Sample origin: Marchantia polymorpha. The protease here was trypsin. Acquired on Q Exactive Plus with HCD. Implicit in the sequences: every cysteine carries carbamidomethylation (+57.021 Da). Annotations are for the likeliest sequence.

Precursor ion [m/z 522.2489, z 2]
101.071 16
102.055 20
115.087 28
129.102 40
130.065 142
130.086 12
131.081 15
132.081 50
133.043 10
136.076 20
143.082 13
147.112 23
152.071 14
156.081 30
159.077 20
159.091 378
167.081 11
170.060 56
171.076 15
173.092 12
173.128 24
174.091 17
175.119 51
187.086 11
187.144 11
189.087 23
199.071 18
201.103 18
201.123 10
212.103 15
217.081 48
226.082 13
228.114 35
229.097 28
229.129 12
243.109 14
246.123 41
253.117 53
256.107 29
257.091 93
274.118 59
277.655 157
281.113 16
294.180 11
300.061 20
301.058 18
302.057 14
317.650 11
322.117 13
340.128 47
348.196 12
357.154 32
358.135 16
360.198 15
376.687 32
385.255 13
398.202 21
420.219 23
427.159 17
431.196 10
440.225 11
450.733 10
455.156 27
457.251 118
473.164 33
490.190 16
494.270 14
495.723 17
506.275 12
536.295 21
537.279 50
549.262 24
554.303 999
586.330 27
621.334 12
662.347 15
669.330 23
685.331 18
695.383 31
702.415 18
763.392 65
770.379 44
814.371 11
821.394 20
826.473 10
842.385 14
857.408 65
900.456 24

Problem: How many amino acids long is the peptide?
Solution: The peptide has 9 residues.

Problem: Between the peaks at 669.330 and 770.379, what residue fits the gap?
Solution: Delta = 101.049; match: threonine (T) (residue mass 101.048).

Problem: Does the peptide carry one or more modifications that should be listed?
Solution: Nope.

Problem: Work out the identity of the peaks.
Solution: y_1 = 175.119, y_3 = 360.198, y_4 = 457.251, y_4++ = 229.129, y_5 = 554.303, y_5++ = 277.655, y_6 = 669.330, y_7 = 770.379, y_8 = 857.408, b_2 = 274.118, b_4 = 490.190, y_4-NH3 = 440.225, y_5-NH3 = 537.279, y_7-H2O++ = 376.687, b_2-H2O = 256.107, b_3-H2O = 357.154, a_2 = 246.123, internal ST-H2O = 171.076, internal ST = 189.087, internal TD-H2O = 199.071, internal TD = 217.081, imm. W = 159.091

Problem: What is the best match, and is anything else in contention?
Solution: WSTDPPANR (confidence 99%)

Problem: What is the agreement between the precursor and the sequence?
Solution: Compared with the calculated m/z (522.2489), the error amounts to 0.0 ppm.

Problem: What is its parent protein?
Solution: glucan 1,3-beta-glucosidase (MARPO_0075s0023, A0A2R6WM16), residues 264 to 272.

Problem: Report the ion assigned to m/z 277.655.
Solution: m/z 277.655: y_5++, the last 5 residues (PPANR), charge 2+.

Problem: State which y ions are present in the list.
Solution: y1, y3, y4, y5, y6, y7 and y8.